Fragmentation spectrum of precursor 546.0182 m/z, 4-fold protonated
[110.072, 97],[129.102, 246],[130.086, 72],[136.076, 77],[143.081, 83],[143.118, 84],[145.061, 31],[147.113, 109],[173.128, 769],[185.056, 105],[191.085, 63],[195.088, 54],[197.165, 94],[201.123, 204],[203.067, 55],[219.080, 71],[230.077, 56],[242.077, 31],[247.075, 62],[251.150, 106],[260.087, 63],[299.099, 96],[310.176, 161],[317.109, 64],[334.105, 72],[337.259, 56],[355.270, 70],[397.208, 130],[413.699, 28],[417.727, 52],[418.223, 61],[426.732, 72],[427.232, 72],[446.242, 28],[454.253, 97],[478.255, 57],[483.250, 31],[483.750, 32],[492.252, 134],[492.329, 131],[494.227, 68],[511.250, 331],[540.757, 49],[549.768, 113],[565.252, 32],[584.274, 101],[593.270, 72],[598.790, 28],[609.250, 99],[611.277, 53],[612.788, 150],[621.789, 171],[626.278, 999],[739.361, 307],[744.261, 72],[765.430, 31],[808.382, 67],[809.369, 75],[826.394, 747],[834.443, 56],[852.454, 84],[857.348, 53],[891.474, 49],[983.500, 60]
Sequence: KIIHGSESMDSGISLDNSYK
Conf.: high, 99%
PTMs: none; Formula: C92H149N25O34S; Precursor error: +0.8 ppm; Share of listed intensity explained: 90%; Cleavages seen: 14 of 19; From protein: Caspase-3 (CASP3, P42574); Organism: Homo sapiens; Order not fixed by the main ion series: K1-I3, G5-E7, S11-G12
Fragment annotation: 147.113 y1, 310.176 y2, 397.208 y3, 511.250 y4, 626.278 y5, 739.361 y6, 826.394 y7, 413.699 y7++, 355.270 b3, 492.329 b4, 765.430 b7, 852.454 b8, 426.732 b8++, 983.500 b9, 492.252 b9++, 549.768 b10++, 621.789 b12++, 129.102 y1-H2O, 130.086 y1-NH3, 494.227 y4-NH3, 609.250 y5-NH3, 808.382 y7-H2O, 809.369 y7-NH3, 337.259 b3-H2O, 834.443 b8-H2O, 417.727 b8-H2O++, 418.223 b8-NH3++, 483.250 b9-H2O++, 540.757 b10-H2O++, 584.274 b11-H2O++, 612.788 b12-H2O++, 145.061 internal GS, 173.128 internal IS-CO, 185.056 internal DS-H2O, 191.085 internal SM-CO, 195.088 internal HG, 201.123 internal IS, 203.067 internal DS, 219.080 internal SM, 230.077 internal DN, 242.077 internal DSG-H2O, 247.075 internal MD, 251.150 internal IH, 260.087 internal DSG, 299.099 internal DNS-H2O, 317.109 internal DNS, 334.105 internal SMD, 110.072 H immonium, 136.076 Y immonium, 427.232 b8++ iso1, 483.750 b9-H2O++ iso1

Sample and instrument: Sample from Homo sapiens. Which fragmentation method? HCD.